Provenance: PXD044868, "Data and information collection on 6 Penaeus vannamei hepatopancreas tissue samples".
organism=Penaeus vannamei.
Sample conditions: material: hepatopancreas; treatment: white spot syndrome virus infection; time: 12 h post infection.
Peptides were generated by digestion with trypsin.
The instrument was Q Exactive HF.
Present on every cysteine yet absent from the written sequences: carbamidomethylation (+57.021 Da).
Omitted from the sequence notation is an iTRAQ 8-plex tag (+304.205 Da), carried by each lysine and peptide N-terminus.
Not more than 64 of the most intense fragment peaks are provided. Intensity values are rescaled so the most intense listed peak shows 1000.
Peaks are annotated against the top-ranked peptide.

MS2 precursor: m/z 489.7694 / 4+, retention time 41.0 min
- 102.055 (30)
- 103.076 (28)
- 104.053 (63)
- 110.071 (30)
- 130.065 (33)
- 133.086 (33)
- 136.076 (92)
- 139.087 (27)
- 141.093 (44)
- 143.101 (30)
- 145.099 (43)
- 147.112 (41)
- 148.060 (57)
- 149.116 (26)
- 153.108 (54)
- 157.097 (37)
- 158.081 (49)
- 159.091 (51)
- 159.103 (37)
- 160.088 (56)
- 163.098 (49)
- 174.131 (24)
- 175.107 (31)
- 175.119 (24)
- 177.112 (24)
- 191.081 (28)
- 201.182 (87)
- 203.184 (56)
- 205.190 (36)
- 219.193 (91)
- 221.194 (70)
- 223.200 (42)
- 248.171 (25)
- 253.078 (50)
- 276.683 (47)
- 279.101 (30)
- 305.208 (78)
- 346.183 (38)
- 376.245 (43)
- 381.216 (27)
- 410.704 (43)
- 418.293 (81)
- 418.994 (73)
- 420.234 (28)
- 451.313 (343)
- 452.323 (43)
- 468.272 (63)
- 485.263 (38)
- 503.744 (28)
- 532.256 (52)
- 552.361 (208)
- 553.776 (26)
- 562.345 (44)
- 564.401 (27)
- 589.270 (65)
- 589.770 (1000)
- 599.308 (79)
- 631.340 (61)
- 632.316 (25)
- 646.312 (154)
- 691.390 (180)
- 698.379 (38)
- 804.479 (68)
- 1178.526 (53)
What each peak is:
m/z 102.055: imm E
m/z 159.091: imm W
m/z 276.683: y2++
m/z 305.208: cleaved tag
m/z 346.183: b3++
m/z 410.704: b4++
m/z 420.234: b1
m/z 451.313: y1
m/z 485.263: parent-H2O++++
m/z 503.744: b5++
m/z 532.256: b6++
m/z 552.361: y2
m/z 589.770: b7++
m/z 646.312: b8++
m/z 1178.526: b7
Potential peptides: {"DRDEWGDLLTK": 0.99}
Modified residues: only the fixed ones
Error: -4.5 ppm
Matched intensity: 48%
Bonds covered: 9 of 10
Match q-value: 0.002
Species: Penaeus vannamei
Neutral mass: 1955.048 Da
Residues whose order the peaks leave open: R2-D3